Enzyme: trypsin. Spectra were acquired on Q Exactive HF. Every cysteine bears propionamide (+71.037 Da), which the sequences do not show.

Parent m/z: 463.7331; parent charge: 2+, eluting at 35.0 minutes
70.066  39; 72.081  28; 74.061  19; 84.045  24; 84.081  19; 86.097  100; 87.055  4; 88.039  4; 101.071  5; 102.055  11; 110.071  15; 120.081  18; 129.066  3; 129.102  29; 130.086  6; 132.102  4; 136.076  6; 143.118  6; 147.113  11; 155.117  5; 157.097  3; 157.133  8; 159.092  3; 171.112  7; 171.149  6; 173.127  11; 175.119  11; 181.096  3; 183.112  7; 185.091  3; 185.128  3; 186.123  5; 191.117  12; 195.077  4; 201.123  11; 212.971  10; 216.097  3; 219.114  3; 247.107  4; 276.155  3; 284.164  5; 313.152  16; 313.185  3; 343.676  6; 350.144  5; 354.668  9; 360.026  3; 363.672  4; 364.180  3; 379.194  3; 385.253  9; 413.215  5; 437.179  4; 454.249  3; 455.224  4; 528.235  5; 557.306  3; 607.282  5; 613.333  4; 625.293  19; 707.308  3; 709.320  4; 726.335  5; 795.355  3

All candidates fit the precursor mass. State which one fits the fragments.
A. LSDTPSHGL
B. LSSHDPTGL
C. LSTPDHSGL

C (LSTPDHSGL). Series b and y, matched ions: 6 for A, 5 for B and 10 for C.

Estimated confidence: very strong
Matched peaks: 132.102 -> y1 | 276.155 -> y3 | 413.215 -> y4 | 528.235 -> y5 | 625.293 -> y6 | 313.152 -> y6++ | 726.335 -> y7 | 363.672 -> y7++ | 201.123 -> b2 | 795.355 -> b8 | 171.112 -> y2-H2O | 607.282 -> y6-H2O | 354.668 -> y7-H2O++ | 183.112 -> b2-H2O | 284.164 -> b3-H2O | 173.127 -> a2 | 455.224 -> p-NH3++ | 350.144 -> int(PDH) | 437.179 -> int(PDHS) | 70.066 -> Imm-P | 74.061 -> Imm-T | 86.097 -> Imm-L/I | 88.039 -> Imm-D | 110.071 -> Imm-H